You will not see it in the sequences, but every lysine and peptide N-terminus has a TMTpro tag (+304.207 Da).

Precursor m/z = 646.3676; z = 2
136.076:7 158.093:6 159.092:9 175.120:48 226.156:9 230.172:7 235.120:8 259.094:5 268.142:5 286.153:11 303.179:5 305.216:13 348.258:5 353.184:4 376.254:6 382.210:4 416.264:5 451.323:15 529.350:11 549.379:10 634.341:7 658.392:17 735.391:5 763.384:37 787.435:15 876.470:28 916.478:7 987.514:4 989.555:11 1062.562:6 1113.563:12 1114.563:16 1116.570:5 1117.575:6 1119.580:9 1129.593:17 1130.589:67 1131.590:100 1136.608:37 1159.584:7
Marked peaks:
175.120 y1
303.179 y2
416.264 y3
529.350 y4
658.392 y5
787.435 y6
916.478 y7
376.254 b1
634.341 b3
763.384 b4
876.470 b5
989.555 b6
158.093 y1-NH3
286.153 y2-NH3
348.258 a1
735.391 a4
305.216 intact tag
Best match: AEEELLQR
Certainty: almost certain
Molecular formula: C49[13C]7H95N13[15N]2O19
Calculated mass: 1290.7104 Da
Bond coverage: 7 of 7
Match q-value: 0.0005
Source protein: Adenomatous polyposis coli protein 2 (Apc2, Q9Z1K7)
Neutral mass: 1290.721 Da
Stretches of unproven order: none

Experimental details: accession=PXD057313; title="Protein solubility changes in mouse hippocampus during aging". Species: Mus musculus. Experimental condition: run type: fraction series; material: hippocampus; fraction: 15. Proteins were proteolysed with trypsin. Instrument: Orbitrap Exploris 480, HCD.